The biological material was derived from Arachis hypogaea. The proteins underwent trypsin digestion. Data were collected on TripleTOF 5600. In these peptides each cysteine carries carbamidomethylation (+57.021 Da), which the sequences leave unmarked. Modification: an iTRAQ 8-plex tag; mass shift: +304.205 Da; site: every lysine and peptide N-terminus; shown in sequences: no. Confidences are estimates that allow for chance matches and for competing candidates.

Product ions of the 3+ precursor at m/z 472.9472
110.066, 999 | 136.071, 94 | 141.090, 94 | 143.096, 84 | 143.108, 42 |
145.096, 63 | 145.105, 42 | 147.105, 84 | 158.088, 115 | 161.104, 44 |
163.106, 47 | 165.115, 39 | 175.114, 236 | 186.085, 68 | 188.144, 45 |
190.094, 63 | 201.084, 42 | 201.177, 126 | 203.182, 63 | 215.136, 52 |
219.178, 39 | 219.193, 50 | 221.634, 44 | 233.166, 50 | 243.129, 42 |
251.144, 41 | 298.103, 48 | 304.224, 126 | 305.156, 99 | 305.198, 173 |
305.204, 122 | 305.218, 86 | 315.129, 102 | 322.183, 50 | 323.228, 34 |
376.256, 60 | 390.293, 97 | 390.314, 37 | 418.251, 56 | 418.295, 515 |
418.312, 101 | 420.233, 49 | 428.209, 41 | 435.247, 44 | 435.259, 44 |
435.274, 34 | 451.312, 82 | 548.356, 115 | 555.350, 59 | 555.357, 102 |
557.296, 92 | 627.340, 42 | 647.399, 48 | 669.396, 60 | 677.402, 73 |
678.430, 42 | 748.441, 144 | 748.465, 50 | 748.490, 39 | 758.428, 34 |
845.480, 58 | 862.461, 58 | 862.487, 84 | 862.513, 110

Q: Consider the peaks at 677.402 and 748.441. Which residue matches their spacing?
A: A residue mass of 71.037, that of alanine (A), matches the observed gap of 71.039.

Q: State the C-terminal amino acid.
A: R = arginine.

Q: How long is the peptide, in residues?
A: 9 residues long.

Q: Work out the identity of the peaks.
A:
322.18 y2+ +FR
435.27 y3+ +L
548.36 y4+ +I
677.40 y5+ +E
748.44 y6+ +A
862.49 y7+ +N
418.30 b1+ +I
555.36 b2+ +H
669.40 b3+ +N
435.25 b5++ +AE
305.16 y2-NH3+
418.25 y3-NH3+
315.13 int(NAE)

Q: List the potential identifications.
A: IHNAEILFR - firm, 99%

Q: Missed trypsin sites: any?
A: Zero missed sites.

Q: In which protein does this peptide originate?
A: Developmentally-regulated G-protein (Ahy_B09g095789, A0A444XHH6), residues 212 to 220; the same sequence is also encoded elsewhere (other genes: 1).

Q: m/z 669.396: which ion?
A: m/z 669.396 corresponds to b3+, i.e. the first 3 residues (IHN), charge 1+.

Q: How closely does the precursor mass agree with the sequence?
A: Theoretical m/z 472.9470; mass error +0.4 ppm.